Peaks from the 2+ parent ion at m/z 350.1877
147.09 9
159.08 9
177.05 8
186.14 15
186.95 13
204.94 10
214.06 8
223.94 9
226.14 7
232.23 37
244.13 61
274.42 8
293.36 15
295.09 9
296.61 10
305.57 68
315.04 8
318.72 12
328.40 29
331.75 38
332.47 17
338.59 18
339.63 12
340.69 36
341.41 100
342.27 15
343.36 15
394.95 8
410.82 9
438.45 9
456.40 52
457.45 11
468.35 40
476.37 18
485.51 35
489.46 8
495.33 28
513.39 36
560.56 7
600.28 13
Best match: VSGPDPK
Probability: 0.99
Modified residues: none | Bonds covered: 4 of 6 | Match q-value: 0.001 | From protein: Ubiquitin-like modifier-activating enzyme 1 (UBA1, P22314) | Organism: Homo sapiens
Ion assignments: 147.09: y1, 456.40: y4, 513.39: y5, 600.28: y6, 159.08: a2, 244.13: y2 or b3, 341.41: prec-H2O^2, 457.45: y4+i

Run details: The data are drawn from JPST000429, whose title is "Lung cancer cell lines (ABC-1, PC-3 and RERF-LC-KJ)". Sampled organism(s): Homo sapiens. Sample conditions: strain: PC-3; material: cells; health: lung adenocarcinoma. Enzyme used for proteolysis: trypsin. MS instrument: LTQ Orbitrap | fragmentation: CID. The fragment scans are low resolution (about ±0.5 m/z).